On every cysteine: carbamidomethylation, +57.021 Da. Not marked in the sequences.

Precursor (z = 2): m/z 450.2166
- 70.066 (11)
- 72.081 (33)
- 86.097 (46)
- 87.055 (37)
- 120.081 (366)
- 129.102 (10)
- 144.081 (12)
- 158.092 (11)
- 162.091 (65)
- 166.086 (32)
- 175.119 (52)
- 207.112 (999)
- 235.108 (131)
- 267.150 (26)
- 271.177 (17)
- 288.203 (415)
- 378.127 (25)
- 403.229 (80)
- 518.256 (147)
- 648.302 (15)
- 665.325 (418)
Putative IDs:
- SFFDDLR (99%)
Modifications: none
Share of listed intensity explained: 92%
Bond coverage: 5 of 6
Source protein: Fimbrin (SMACR_06170, A0A8S8ZRL9)
Species: Sordaria macrospora
Observed mass: 898.419 Da
Termini: one end was not made by the enzyme
Stretches of unproven order: S1-F2
Assigned peaks: y1 = 175.119; y2 = 288.203; y3 = 403.229; y4 = 518.256; y5 = 665.325; b2 = 235.108; y1-17 = 158.092; y2-17 = 271.177; y5-17 = 648.302; a2 = 207.112; FDD internal = 378.127; L/I immonium = 86.097; F immonium = 120.081

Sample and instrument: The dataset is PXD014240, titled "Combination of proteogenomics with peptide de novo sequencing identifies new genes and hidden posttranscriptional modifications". Taxon: Sordaria macrospora. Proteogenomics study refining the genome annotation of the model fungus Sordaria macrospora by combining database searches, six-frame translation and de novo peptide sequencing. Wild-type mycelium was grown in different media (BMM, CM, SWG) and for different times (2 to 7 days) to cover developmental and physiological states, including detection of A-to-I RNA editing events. Sample details: strain: R19027 (wild type); genotype: wild type; genome: PRJNA391581; material: mycelium; time: 7 days; medium: BMM liquid medium; method: trypsin digestion, pH 8. The peptides come from proteins digested with trypsin.